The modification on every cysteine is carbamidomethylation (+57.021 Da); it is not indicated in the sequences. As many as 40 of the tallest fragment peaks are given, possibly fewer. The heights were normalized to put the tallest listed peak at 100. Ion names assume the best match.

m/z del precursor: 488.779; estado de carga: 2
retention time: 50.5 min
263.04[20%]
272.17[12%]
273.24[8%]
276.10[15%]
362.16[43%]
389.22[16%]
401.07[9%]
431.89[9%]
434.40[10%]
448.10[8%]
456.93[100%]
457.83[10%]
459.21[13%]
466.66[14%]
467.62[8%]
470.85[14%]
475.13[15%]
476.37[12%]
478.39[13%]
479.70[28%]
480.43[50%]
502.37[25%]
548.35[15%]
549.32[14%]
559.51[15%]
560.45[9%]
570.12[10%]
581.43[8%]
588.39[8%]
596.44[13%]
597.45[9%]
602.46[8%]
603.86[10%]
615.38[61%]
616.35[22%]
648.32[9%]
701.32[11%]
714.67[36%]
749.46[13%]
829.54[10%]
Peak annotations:
615.38,y5
362.16,b3
714.67,y6
479.70,prec-H2O++
502.37,y4
616.35,y5 M+1
263.04,b2
389.22,y3
475.13,b4
276.10,y2
701.32,b6
829.54,y7
588.39,b5
Likeliest peptide: M(ox)DVILLEK, confident
Modified residues: oxidation on M1
Formula: C43H77N9O14S
Monoisotopic mass: 975.5311 Da
Explained intensity: 43%
Cleavages seen: 6 of 7
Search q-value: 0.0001
Observed mass: 975.543 Da

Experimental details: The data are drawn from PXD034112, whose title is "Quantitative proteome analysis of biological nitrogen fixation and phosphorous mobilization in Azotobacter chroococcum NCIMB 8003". The sample: organism: Azotobacter chroococcum; strain: NCIMB 8003; material: cells. Digested with trypsin. Acquisition: CID on Orbitrap Fusion. Fragment tolerance: 0.5 m/z.